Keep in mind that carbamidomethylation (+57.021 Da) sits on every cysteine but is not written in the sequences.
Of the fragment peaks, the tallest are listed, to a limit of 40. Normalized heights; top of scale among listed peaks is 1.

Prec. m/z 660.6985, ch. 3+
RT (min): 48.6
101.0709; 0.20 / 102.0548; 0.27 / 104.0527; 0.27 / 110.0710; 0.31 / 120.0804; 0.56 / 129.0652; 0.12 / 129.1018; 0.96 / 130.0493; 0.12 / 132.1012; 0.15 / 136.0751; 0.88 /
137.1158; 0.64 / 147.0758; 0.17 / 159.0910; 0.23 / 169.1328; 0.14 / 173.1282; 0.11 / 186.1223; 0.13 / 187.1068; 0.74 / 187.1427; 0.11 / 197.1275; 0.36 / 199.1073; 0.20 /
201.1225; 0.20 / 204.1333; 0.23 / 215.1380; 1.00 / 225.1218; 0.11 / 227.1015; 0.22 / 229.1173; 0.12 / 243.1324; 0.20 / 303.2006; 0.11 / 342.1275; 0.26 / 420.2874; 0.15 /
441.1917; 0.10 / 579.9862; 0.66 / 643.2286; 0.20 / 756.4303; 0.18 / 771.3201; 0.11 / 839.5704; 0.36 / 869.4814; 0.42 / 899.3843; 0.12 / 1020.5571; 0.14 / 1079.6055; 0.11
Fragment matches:
101.0709 Q immonium
102.0548 a1
129.1018 y1-H2O
159.0910 W immonium
186.1223 y2-H2O
187.1068 y2-NH3
204.1333 y2
215.1380 a2
225.1218 b2-H2O
243.1324 b2
303.2006 y3
342.1275 int. PED
420.2874 y8^2
579.9862 y15^3
643.2286 int. PEDWD
756.4303 y13^2
839.5704 y8
869.4814 y15^2
Possible peptides:
1. ELPEDWDKQPVKVLVGK, probability 90%
Mods: none; Chemical formula: C91H146N22O27; Theoretical neutral mass: 1979.0728 Da; Share of listed intensity explained: 55%; Cleavages seen: 5 of 16; From protein: Protein disulfide-isomerase (P4HB, P07237); Protein positions: 359-375; Taxon: Homo sapiens; Neutral mass: 1979.074 Da; Residues the ladder does not order: E1-L2, P3-E4, D5-Q9, P10-L14, G16-K17

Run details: Species sampled: Homo sapiens. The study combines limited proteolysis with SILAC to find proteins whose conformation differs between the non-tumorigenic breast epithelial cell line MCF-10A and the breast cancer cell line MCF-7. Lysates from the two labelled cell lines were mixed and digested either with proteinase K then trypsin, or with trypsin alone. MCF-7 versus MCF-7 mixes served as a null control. Conditions of this sample: material: cell lysate; method: SILAC, Q Exactive; silac pair: MCF-10A vs MCF-7. These are HCD spectra.